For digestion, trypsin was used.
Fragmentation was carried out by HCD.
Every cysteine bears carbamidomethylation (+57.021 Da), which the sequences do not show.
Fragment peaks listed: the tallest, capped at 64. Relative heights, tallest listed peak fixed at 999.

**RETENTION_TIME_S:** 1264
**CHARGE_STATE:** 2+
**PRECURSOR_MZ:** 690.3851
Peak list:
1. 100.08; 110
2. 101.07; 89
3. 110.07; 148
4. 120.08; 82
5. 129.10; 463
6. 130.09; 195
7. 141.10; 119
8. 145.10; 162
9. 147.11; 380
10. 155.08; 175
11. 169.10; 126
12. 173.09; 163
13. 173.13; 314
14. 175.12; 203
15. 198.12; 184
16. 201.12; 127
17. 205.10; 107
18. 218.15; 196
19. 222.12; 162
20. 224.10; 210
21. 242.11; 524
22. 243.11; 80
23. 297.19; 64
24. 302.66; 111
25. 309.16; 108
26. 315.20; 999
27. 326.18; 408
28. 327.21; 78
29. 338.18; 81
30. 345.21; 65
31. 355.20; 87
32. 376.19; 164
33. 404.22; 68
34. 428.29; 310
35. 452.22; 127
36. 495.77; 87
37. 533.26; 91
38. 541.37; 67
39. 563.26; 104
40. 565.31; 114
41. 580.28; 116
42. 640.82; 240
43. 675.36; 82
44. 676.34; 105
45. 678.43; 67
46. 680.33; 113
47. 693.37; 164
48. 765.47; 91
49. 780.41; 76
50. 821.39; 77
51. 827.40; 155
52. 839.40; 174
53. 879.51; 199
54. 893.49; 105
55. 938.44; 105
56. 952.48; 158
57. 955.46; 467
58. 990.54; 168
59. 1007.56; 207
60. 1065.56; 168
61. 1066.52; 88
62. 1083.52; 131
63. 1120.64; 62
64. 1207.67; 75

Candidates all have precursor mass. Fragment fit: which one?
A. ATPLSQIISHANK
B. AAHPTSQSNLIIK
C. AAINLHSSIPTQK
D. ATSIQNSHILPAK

Best fit: D
The number of matched b and y ions is 3 for A, 1 for B, 1 for C and 15 for D.

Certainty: 99%
Fragment assignments: y1 = 147.11, y2 = 218.15, y3 = 315.20, y4 = 428.29, y5 = 541.37, y6 = 678.43, y7 = 765.47, y8 = 879.51, y9 = 1007.56, y10 = 1120.64, y11 = 1207.67, b2 = 173.09, b8 = 839.40, b9 = 952.48, b10 = 1065.56, y1-H2O = 129.10, y1-NH3 = 130.09, y2-NH3 = 201.12, y3-H2O = 297.19, y9-NH3 = 990.54, y9-NH3^2 = 495.77, b2-H2O = 155.08, b3-H2O = 242.11, b4-H2O = 355.20, b8-H2O = 821.39, a2 = 145.10, PA-CO internal = 141.10, PA internal = 169.10, QN internal = 243.11, SHI internal = 338.18, NSHI internal = 452.22, imm(Q) = 101.07, imm(H) = 110.07